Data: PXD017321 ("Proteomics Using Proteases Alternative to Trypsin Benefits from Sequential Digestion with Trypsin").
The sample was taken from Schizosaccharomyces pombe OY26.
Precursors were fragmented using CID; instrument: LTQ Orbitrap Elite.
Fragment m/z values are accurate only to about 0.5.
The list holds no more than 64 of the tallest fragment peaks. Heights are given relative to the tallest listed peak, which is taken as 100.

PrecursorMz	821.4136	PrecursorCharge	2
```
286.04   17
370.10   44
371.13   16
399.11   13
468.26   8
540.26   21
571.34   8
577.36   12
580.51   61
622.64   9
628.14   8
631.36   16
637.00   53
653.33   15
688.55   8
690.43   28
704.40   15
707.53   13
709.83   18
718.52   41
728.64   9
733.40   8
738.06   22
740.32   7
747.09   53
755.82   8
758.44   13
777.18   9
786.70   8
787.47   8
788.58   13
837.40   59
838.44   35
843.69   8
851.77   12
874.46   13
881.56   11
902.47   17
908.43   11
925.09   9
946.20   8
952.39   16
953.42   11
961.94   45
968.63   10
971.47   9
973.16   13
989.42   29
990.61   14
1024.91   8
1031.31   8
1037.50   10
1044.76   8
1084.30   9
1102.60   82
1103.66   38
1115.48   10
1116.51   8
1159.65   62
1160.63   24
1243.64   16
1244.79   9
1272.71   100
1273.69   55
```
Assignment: DLGIKYDPSIGIYGM
Assignment confidence: 0.99
Mods: none | Molecular formula: C75H116N16O23S | Calculated monoisotopic mass: 1640.8120 Da | Explained intensity: 72% | Cleavages seen: 13 of 14 | Protein match: Large ribosomal subunit protein uL5A (rpl1101, P0CT77) | Residues: 111-125 | Measured neutral mass: 1640.813 Da | Stretches of unproven order: D1-L2
Fragment annotation: 1272.71 [b(12)] | 1102.60 [b(10)] | 1159.65 [b(11)] | 580.51 [b(11)²⁺] | 837.40 [y(8)] | 1273.69 [b(12) M+1] | 747.09 [b(14)²⁺] | 637.00 [b(12)²⁺] | 370.10 [y(3)] | 718.52 [b(13)²⁺] | 1103.66 [b(10) M+1] | 838.44 [y(8) M+1] | 989.42 [b(9)] | 690.43 [b(6)] | 1160.63 [b(11) M+1] | 540.26 [y(5)] | 902.47 [b(8)] | 286.04 [b(3)] | 1243.64 [y(11)] | 952.39 [y(9)] | 653.33 [y(6)] | 990.61 [b(9) M+1] | 399.11 [b(4)] | 707.53 [y(13)²⁺] | 874.46 [a(8)] | 953.42 [y(9) M+1] | 1115.48 [y(10)] | 971.47 [b(9)-H2O] | 1244.79 [y(11) M+1] | 1116.51 [y(10) M+1] | 787.47 [b(7)-H2O] | 740.32 [y(7)]